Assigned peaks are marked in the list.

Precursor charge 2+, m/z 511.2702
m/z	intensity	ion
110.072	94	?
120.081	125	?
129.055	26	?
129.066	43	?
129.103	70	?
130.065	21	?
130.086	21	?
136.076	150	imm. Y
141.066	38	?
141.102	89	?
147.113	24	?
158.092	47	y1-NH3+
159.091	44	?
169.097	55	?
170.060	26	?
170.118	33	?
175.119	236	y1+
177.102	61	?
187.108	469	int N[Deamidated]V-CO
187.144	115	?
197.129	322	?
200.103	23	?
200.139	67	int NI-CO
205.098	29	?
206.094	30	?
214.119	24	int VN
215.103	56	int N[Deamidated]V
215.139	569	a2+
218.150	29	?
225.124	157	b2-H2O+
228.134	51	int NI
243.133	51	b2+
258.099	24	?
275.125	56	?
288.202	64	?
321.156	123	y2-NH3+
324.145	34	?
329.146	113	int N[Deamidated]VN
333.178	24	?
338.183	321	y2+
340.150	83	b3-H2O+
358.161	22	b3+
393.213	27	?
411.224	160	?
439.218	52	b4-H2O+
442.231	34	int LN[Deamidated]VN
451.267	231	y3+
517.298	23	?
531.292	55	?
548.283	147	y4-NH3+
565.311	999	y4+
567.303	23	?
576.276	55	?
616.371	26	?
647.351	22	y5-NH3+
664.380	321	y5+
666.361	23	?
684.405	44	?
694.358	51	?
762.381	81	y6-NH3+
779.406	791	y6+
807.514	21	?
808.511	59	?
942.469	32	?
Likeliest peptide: ELN[Deamidated]VNIYR
Posterior probability: 0.99
Modified residues: deamidation on N3; Calculated mass: 1020.5240 Da; Protein: 5-hydroxytryptamine receptor 2C (HTR2C, P28335); Residues: 410-417; Order not shown by the fragments: E1-L2

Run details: The biological source of the sample is Homo sapiens. Proteolytic enzyme: trypsin. Fragmentation type: HCD.